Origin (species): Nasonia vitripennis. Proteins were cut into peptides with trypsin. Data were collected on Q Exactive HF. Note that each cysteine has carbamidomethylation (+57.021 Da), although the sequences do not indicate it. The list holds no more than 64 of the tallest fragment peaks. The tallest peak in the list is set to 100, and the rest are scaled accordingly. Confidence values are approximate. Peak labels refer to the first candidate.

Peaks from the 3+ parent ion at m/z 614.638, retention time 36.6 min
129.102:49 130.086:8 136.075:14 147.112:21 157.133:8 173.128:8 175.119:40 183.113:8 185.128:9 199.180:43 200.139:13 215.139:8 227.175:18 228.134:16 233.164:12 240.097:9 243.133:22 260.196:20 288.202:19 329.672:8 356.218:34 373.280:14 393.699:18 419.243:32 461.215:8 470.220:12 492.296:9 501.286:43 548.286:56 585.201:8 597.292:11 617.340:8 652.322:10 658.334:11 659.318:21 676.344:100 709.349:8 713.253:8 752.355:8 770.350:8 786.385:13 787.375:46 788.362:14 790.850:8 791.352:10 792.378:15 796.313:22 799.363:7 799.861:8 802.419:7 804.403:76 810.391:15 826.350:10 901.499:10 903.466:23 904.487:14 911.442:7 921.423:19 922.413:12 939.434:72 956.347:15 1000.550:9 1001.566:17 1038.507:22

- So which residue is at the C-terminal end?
  It is arginine (R).

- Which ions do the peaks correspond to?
  m/z 676.344: y5
m/z 804.403: y6
m/z 939.434: b8
m/z 548.286: y4
m/z 787.375: y6-NH3
m/z 199.180: a2
m/z 175.119: y1
m/z 419.243: y3
m/z 903.466: y7
m/z 1038.507: b9
m/z 659.318: y5-NH3
m/z 288.202: y2
m/z 921.423: b8-H2O
m/z 227.175: b2
m/z 393.699: y6-H2O^2
m/z 228.134: internal VQ
m/z 792.378: b7-H2O
m/z 810.391: b7
m/z 200.139: internal VQ-CO
m/z 786.385: y6-H2O
m/z 922.413: b8-NH3
m/z 470.220: b8^2
m/z 658.334: y5-H2O
m/z 652.322: b5
m/z 492.296: b4
m/z 799.861: y13-NH3^2
m/z 461.215: b8-H2O^2
m/z 709.349: b6
m/z 329.672: y5-H2O^2
m/z 799.363: y13-H2O^2
m/z 911.442: a8

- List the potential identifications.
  {"IIQHCGTEVQQEMLR": 0.99}